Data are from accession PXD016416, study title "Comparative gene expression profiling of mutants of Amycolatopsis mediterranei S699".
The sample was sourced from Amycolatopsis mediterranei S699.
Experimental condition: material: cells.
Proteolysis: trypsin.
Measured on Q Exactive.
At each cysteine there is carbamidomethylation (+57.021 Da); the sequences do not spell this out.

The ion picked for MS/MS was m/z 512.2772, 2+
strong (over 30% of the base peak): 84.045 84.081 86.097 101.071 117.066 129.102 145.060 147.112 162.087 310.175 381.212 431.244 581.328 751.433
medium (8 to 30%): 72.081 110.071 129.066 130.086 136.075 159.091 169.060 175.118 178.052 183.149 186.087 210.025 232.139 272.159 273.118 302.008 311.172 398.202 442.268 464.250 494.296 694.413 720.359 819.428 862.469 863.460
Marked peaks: 84.045 imm. Q-NH3, 84.081 imm. K-NH3, 86.097 imm. L/I, 101.071 imm. Q, 117.066 a2, 129.102 y1-H2O, 130.086 y1-NH3, 136.075 imm. Y, 145.060 b2, 147.112 y1, 186.087 int GQ, 272.159 int SLA, 273.118 b3, 310.175 y2, 381.212 y3, 431.244 y8-H2O++, 494.296 y4, 581.328 y5, 694.413 y6, 751.433 y7, 862.469 y8-NH3
Matches:
#1 SGQGLSLAYK [confident]
Formula: C45H74N12O15
Organism: Amycolatopsis mediterranei
Measured neutral mass: 1022.540 Da
Order taken from the database: S1-G2